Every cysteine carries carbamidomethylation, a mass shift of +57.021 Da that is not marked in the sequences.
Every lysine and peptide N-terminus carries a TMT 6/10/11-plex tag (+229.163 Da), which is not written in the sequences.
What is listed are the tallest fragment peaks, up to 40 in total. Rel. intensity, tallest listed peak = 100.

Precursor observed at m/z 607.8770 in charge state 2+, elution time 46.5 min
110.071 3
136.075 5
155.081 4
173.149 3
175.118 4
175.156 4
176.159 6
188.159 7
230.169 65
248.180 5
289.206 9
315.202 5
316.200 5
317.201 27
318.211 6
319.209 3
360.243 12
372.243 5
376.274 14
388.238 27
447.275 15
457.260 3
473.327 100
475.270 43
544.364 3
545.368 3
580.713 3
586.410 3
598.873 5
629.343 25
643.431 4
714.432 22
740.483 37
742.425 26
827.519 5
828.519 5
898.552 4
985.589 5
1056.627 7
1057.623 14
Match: SASPGLPK - 99%
Modifications: only the fixed ones | Molecular formula: C49[13C]8H97N11[15N]2O15 | Theoretical neutral mass: 1213.7436 Da | Precursor error: -3.4 ppm | Matched intensity: 83% | Cleavages seen: 7 of 7 | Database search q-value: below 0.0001
Peak assignments: 376.274 y1, 473.327 y2, 586.410 y3, 643.431 y4, 740.483 y5, 827.519 y6, 898.552 y7, 317.201 b1, 388.238 b2, 475.270 b3, 629.343 b5, 742.425 b6, 457.260 b3-H2O, 289.206 a1, 360.243 a2, 447.275 a3, 714.432 a6, 598.873 prec-H2O++, 155.081 PG internal, 230.169 whole tag, 828.519 y6 isotope

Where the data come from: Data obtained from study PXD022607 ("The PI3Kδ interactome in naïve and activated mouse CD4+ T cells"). Species of origin: Mus musculus. Recorded for this sample: material: CD4+ T cell blasts; extract: streptavidin affinity purification; mixed: p110δ-AviTag vs control pull-down, unstimulated vs TCR-stimulated. Cleaved with trypsin. MS2 spectra: HCD, acquired on Q Exactive Plus.